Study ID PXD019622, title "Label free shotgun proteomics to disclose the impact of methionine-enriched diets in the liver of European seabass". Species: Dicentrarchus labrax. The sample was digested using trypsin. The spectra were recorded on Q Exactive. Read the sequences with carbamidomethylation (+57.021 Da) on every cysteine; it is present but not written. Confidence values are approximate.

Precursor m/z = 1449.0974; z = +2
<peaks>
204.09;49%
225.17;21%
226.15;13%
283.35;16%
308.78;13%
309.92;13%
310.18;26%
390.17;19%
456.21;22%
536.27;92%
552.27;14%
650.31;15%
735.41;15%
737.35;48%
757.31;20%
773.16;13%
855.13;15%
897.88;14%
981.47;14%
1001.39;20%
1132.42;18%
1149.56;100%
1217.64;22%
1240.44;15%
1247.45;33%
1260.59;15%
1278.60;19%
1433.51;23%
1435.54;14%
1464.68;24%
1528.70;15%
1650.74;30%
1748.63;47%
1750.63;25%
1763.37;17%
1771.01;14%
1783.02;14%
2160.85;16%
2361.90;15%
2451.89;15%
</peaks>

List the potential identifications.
{"KPDDWDEDMDGEWEPAMISNPEYK": "99%"}

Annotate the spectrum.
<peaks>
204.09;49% [?]
225.17;21% [?]
226.15;13% [b2]
283.35;16% [?]
308.78;13% [?]
309.92;13% [?]
310.18;26% [y2]
390.17;19% [int. PEY]
456.21;22% [b4]
536.27;92% [y4]
552.27;14% [?]
650.31;15% [y5]
735.41;15% [?]
737.35;48% [y6]
757.31;20% [b6]
773.16;13% [?]
855.13;15% [?]
897.88;14% [?]
981.47;14% [y8]
1001.39;20% [b8]
1132.42;18% [b9]
1149.56;100% [y10]
1217.64;22% [?]
1240.44;15% [?]
1247.45;33% [b10]
1260.59;15% [y11-H2O]
1278.60;19% [y11]
1433.51;23% [b12]
1435.54;14% [?]
1464.68;24% [y12]
1528.70;15% [?]
1650.74;30% [y14]
1748.63;47% [b14]
1750.63;25% [?]
1763.37;17% [?]
1771.01;14% [?]
1783.02;14% [?]
2160.85;16% [b18]
2361.90;15% [?]
2451.89;15% [?]
</peaks>

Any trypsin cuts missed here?
Zero missed sites.

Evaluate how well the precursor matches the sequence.
The computed m/z is 1449.0995; the error is therefore -1.4 ppm.

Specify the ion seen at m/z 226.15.
Identity of m/z 226.15: b2 - the first 2 residues (KP), charge 1+.